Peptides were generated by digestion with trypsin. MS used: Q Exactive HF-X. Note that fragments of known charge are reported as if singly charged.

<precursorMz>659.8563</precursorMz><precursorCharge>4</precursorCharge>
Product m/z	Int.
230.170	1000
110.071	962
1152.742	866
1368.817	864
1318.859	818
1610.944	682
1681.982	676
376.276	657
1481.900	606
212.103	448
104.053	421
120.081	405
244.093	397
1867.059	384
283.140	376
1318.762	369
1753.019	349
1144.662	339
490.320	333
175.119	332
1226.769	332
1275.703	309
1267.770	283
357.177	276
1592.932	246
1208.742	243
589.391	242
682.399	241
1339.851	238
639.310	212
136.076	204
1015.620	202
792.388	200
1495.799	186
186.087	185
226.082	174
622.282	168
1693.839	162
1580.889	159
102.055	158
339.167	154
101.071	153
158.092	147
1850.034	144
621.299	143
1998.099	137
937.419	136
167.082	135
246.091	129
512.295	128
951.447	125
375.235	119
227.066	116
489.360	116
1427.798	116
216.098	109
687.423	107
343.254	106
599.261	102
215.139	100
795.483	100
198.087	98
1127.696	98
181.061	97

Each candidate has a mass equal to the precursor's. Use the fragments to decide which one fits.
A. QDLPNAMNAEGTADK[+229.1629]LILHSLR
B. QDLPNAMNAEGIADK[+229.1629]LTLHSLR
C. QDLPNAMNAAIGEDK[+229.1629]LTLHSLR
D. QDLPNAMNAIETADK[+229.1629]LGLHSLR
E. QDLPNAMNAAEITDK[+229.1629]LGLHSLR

Option E.

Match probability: 99%
Fragment assignments:
ion	m/z
y1	175.119
y3	375.235
y4	512.295
y6	682.399
y7	795.483
y8	1152.742
y9	1267.770
y10	1368.817
y11	1481.900
y12	1610.944
y13	1681.982
y14	1753.019
y15	1867.059
y16	1998.099
b2	244.093
b3	357.177
b6	639.310
y1-NH3	158.092
y12-H2O	1592.932
y15-NH3	1850.034
b2-H2O	226.082
b2-NH3	227.066
b3-H2O	339.167
b6-H2O	621.299
b6-NH3	622.282
b9-H2O	937.419
a1	101.071
a2	216.098
internal-NA	186.087
internal-PN	212.103
internal-IT	215.139
internal-MN	246.091
internal-PNA	283.140
internal-PNAMNA	599.261
internal-ITDK[+229.1629]	687.423
Imm-E	102.055
Imm-M	104.053
Imm-H	110.071
tag ion	230.170